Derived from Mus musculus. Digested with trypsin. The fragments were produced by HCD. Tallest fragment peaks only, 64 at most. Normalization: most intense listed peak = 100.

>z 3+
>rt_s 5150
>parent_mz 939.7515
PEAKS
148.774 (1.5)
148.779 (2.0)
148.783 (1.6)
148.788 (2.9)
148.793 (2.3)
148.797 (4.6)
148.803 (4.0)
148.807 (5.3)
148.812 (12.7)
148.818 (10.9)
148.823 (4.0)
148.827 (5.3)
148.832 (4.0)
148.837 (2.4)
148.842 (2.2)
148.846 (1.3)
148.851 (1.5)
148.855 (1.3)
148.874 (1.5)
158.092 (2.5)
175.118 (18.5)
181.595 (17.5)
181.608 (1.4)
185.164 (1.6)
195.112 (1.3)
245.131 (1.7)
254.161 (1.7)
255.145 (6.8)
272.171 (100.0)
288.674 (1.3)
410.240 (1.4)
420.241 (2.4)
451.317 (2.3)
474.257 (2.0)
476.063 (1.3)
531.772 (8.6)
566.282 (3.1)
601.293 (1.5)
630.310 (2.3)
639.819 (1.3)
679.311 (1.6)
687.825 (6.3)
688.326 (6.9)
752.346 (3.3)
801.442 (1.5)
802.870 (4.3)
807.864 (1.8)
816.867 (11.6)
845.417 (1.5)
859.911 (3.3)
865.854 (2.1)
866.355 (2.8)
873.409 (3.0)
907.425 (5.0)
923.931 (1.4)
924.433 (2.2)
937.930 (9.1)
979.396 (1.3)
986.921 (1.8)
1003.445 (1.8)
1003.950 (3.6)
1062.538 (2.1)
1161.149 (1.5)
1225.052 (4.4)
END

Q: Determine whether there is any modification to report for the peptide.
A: Yes, a TMTpro tag on the N-terminus and phosphorylation on S7.

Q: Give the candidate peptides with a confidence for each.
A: [TMTpro]-DRLEEDS[Phospho]QDEEIEMLVDDPR
Reliability: very strong, 99%

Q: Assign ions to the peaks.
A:
175.118	y1
272.171	y2
601.293	y5
845.417	y7
420.241	b1
288.674	b2²⁺
474.257	b5²⁺
1062.538	b6
531.772	b6²⁺
865.854	b11²⁺
986.921	b13²⁺
158.092	y1-NH3
254.161	y2-H2O
255.145	y2-NH3
801.442	b4-NH3
566.282	b7-H3PO4²⁺
630.310	b8-H3PO4²⁺
687.825	b9-H3PO4²⁺
752.346	b10-H3PO4²⁺
816.867	b11-H3PO4²⁺
873.409	b12-H3PO4²⁺
937.930	b13-H3PO4²⁺
1003.445	b14-H3PO4²⁺
245.131	int. ML
688.326	b9-H3PO4²⁺ 13C
866.355	b11²⁺ 13C
1003.950	b14-H3PO4²⁺ 13C

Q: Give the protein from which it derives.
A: FERM domain-containing protein 6 (Frmd6, Q8C0V9), residues 444 to 463.

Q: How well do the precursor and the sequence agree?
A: m/z (calc) = 939.7534; error = -2.0 ppm.